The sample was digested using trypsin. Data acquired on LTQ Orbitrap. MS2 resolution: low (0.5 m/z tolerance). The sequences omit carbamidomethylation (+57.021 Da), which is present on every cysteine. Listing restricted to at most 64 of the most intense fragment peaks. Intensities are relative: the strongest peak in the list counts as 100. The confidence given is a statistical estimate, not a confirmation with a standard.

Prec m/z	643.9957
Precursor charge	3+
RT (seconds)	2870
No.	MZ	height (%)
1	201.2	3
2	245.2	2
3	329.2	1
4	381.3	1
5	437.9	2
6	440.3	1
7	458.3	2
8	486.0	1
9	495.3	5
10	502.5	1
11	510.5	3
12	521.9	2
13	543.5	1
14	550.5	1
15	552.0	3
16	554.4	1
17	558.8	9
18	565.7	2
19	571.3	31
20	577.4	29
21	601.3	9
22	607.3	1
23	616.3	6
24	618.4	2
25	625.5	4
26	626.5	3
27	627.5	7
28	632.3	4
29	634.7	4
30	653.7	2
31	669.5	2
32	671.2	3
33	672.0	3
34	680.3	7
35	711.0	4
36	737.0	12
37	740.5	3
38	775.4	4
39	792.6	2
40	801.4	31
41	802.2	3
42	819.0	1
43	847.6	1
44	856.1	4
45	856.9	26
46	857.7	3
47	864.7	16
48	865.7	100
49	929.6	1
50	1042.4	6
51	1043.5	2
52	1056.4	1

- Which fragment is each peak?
  y_4 at 510.5; y_5 +D at 625.5; y_6 +D at 740.5; y_7²⁺ +K(+6.02) at 437.9; y_8²⁺ +D at 495.3; y_9²⁺ +L at 552.0; y_10²⁺ +E at 616.3; y_11²⁺ +Q at 680.3; y_12²⁺ +I at 737.0; y_13²⁺ +E at 801.4; y_14²⁺ +Q at 865.7; y_14³⁺ at 577.4; b_2 +SI at 201.2; b_4 +QE at 458.3; b_5 +I at 571.3; b_11²⁺ at 653.7; b_12²⁺ +D at 711.0; b_13²⁺ +E at 775.4; y_13-H2O²⁺ at 792.6; y_14-H2O²⁺ or y_14-NH3²⁺ at 856.9

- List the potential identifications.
    SIQEIQELDK(+6.02)DDESLR(+6.02) (confidence 99%)

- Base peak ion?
  m/z 865.7 corresponds to y_14²⁺, i.e. the last 14 residues (QEIQELDKDDESLR), charge 2+.

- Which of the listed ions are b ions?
  b2, b4, b5, b11, b12 and b13.

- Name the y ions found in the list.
  y4, y5, y6, y7, y8, y9, y10, y11, y12, y13 and y14.

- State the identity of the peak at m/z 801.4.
  The peak at m/z 801.4 is the ion y_13²⁺, which here means the last 13 residues (EIQELDKDDESLR), charge 2+.